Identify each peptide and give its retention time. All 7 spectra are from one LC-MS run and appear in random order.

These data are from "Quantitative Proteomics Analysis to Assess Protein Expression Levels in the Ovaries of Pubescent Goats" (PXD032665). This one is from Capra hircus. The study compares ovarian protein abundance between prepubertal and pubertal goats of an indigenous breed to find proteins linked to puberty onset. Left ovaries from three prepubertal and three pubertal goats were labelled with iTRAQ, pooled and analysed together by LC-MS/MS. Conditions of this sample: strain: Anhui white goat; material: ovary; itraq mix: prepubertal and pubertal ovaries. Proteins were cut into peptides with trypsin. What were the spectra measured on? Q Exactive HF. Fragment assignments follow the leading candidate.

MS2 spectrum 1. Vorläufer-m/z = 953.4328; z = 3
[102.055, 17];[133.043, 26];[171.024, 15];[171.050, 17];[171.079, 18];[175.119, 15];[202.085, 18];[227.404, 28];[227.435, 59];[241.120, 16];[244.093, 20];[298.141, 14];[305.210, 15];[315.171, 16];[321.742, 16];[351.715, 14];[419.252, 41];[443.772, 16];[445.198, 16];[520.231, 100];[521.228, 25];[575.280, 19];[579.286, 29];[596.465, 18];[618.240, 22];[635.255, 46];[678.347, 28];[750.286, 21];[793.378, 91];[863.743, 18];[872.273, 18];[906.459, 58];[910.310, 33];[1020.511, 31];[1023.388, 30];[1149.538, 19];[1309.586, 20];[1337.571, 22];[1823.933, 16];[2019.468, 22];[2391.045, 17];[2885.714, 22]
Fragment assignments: y1 (175.119), y4 (520.231), y5 (635.255), y6 (750.286), y7 (910.310), y8 (1023.388), y11 (1337.571), b1 (419.252), b2 (579.286), b3 (678.347), b4 (793.378), b5 (906.459), b6 (1020.511), b7 (1149.538), b8 (1309.586), y3-18 (445.198), y5-17 (618.240), internal NE (244.093), imm E (102.055), imm C(cam) (133.043), cleaved tag (305.210)
Ranked matches: {"[iTRAQ8plex]-NC[Carbamidomethyl]VDINEC[Carbamidomethyl]VLNSLLC[Carbamidomethyl]DN[Deamidated]GQC[Carbamidomethyl]R": "99%"}
Retention time: 54.2 min

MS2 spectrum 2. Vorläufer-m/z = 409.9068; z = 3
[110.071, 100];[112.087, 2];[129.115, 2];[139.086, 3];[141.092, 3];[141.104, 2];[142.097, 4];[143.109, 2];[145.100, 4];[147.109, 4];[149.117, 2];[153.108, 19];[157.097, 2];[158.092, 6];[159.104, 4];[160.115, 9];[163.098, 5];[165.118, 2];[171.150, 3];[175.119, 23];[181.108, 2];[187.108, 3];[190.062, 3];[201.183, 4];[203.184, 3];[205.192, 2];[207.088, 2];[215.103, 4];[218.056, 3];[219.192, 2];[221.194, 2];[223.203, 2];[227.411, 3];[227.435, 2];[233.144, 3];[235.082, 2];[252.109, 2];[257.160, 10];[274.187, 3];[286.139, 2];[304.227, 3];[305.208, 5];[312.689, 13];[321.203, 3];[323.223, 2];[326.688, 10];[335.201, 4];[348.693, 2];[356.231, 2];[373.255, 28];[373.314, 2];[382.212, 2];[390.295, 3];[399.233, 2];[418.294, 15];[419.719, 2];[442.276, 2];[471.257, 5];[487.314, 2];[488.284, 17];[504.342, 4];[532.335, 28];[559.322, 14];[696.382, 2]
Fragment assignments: y1 (175.119), y2 (274.187), y3 (373.255), y4 (488.284), y5 (559.322), y6 (696.382), y6^2 (348.693), b1 (418.294), b2 (532.335), b3^2 (335.201), y1-17 (158.092), y2-17 (257.160), y3-17 (356.231), y4-17 (471.257), b3-17^2 (326.688), b5-17^2 (419.719), a1 (390.295), a2 (504.342), internal N[Deamidated]V-28 (187.108), internal N[Deamidated]V (215.103), internal NH (252.109), internal AN[Deamidated]V (286.139), imm H (110.071), imm R-17 (112.087), imm R (129.115)
Ranked matches: {"[iTRAQ8plex]-LNHAN[Deamidated]VVR": "99%"}
Retention time: 24.4 min

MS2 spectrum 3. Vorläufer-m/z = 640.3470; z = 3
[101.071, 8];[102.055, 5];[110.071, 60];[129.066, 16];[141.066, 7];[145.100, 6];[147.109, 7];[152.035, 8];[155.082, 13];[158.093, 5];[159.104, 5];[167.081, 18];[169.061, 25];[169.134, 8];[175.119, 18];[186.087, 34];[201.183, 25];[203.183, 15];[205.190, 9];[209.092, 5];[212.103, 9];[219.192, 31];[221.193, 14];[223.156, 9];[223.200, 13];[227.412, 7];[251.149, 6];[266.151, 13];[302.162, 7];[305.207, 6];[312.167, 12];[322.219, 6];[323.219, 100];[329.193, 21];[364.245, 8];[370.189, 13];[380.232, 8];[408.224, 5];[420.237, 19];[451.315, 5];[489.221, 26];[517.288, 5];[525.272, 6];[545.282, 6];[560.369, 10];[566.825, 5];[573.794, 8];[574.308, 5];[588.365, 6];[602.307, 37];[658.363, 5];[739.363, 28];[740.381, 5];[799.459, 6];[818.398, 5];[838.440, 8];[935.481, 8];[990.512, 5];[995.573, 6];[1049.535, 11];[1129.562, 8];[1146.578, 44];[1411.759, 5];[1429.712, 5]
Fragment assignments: y1 (175.119), y3 (329.193), y4 (489.221), y5 (602.307), y6 (739.363), y6^2 (370.189), y7 (838.440), y8 (935.481), y10 (1049.535), y10^2 (525.272), y11 (1146.578), y11^2 (573.794), y14 (1429.712), y1-17 (158.093), y3-17 (312.167), y11-17 (1129.562), internal PGG (212.103), internal PGGPV (408.224), internal PGGPVH (545.282), imm Q (101.071), imm H (110.071)
Ranked matches: {"[iTRAQ8plex]-GQPSVPGGPVHLC[Carbamidomethyl]PGR": "99%"}
Retention time: 41.5 min

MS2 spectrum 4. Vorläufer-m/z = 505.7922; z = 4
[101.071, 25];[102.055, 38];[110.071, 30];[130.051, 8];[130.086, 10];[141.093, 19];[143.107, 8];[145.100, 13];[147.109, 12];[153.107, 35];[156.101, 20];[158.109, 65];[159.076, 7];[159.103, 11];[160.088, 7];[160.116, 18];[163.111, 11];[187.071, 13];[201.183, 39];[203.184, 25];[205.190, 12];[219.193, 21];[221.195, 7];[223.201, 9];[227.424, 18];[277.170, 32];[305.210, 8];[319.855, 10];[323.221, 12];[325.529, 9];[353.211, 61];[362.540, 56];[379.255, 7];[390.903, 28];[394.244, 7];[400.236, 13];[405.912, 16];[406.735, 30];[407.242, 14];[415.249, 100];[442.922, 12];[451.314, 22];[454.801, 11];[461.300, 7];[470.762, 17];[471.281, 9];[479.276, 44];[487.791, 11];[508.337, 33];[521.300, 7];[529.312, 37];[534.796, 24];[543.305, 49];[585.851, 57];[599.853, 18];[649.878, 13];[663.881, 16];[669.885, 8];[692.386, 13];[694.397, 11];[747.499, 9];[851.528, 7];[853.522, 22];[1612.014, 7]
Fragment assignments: y1 (451.314), y2 (508.337), y4 (694.397), b4^2 (415.249), b4^3 (277.170), b5^2 (479.276), b5^3 (319.855), b6^2 (543.305), b6^3 (362.540), b7^2 (599.853), b7^3 (400.236), b8^2 (663.881), b8^3 (442.922), b9^2 (692.386), b4-17^2 (406.735), b5-17^2 (470.762), b6-17^2 (534.796), imm Q (101.071), imm E (102.055), cleaved tag (305.210)
Ranked matches: {"[iTRAQ8plex]-RRPDQQLQGEGK[iTRAQ8plex]": "99%"}
Retention time: 20.9 min

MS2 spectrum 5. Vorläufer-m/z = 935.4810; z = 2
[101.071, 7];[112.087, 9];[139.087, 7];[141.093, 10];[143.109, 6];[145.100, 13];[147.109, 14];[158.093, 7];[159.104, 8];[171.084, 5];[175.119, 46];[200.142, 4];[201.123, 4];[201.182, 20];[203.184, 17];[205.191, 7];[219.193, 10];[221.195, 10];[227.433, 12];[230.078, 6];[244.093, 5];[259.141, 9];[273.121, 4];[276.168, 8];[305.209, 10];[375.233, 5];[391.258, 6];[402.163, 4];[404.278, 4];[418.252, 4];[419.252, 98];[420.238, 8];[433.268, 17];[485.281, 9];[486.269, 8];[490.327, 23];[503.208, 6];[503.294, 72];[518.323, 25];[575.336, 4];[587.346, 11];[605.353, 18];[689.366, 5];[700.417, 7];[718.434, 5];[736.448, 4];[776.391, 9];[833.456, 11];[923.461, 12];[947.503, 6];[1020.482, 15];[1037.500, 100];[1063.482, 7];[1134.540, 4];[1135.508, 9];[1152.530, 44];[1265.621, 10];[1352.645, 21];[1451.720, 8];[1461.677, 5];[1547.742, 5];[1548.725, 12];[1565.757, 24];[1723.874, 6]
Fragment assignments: y1 (175.119), y2 (276.168), y3 (375.233), y4 (503.294), y6 (689.366), y7 (776.391), y8 (923.461), y9 (1037.500), y10 (1152.530), y11 (1265.621), y12 (1352.645), y13 (1451.720), b1 (419.252), b2 (518.323), b3 (605.353), b4 (718.434), b5 (833.456), b6 (947.503), y1-17 (158.093), y2-17 (259.141), y4-18 (485.281), y4-17 (486.269), y9-17 (1020.482), y10-18 (1134.540), y10-17 (1135.508), b3-18 (587.346), b4-18 (700.417), a1 (391.258), a2 (490.327), internal SL (201.123), internal N[Deamidated]N (230.078), internal DQ (244.093), internal SADQ (402.163), imm Q (101.071), imm R-17 (112.087)
Ranked matches: {"[iTRAQ8plex]-NVSLN[Deamidated]NFSADQVTR": "99%"}
Retention time: 38.1 min

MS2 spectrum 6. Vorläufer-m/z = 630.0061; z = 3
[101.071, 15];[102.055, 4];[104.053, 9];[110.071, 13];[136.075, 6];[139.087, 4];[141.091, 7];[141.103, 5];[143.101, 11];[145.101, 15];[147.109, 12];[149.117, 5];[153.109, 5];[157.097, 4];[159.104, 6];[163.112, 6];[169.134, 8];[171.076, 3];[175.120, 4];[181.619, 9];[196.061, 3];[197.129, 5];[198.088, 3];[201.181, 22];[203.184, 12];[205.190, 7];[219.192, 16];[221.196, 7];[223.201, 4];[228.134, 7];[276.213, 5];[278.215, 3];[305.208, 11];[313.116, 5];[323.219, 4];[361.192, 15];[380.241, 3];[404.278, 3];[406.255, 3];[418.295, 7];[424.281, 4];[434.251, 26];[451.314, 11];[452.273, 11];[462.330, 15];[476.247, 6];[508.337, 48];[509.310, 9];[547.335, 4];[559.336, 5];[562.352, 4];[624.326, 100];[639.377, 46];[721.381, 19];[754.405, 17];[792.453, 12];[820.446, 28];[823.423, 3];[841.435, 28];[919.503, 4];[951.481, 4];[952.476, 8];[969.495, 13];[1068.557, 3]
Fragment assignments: y1 (451.314), y2 (639.377), y3 (754.405), y4 (841.435), y5 (969.495), y6 (1068.557), b1 (452.273), b2 (509.310), b3 (624.326), b4 (721.381), b5 (820.446), b6 (919.503), y4-18 (823.423), y5-18 (951.481), y5-17 (952.476), y5-18^2 (476.247), a1 (424.281), a5 (792.453), internal PV-28 (169.134), internal PV (197.129), internal VQ (228.134), imm Q (101.071), imm M (104.053), cleaved tag (305.208)
Ranked matches: {"[iTRAQ8plex]-FGDPVVQSDM[Carbamidomethyl]K[iTRAQ8plex]": "90%"}
Retention time: 39.3 min

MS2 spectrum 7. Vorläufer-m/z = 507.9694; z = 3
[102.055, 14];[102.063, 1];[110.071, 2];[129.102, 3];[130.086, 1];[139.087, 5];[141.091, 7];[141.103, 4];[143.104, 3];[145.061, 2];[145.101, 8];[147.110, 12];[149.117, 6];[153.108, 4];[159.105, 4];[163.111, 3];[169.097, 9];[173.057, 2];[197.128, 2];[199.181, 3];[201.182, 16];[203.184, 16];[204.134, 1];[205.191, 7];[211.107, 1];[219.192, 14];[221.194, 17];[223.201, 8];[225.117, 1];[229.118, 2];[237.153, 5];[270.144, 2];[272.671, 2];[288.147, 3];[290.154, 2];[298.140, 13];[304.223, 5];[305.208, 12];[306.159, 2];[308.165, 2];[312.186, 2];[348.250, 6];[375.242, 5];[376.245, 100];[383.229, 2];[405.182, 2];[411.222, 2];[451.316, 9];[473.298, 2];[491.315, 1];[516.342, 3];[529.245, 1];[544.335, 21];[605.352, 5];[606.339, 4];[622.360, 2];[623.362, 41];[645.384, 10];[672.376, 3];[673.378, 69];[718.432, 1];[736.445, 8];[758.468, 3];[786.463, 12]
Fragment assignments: y1 (451.316), y3 (623.362), y3^2 (312.186), y4 (736.445), b1 (376.245), b2 (473.298), b3 (544.335), b4 (673.378), b5 (786.463), y2-17 (491.315), y3-18 (605.352), y3-17 (606.339), y4-18 (718.432), a1 (348.250), a3 (516.342), a4 (645.384), a5 (758.468), internal PA (169.097), internal LN[Deamidated] (229.118), internal PAE (298.140), internal PAEI (411.222), imm E (102.055), cleaved tag (305.208)
Ranked matches: {"[iTRAQ8plex]-APAEILN[Deamidated]GK[iTRAQ8plex]": "98%"}
Retention time: 35.3 min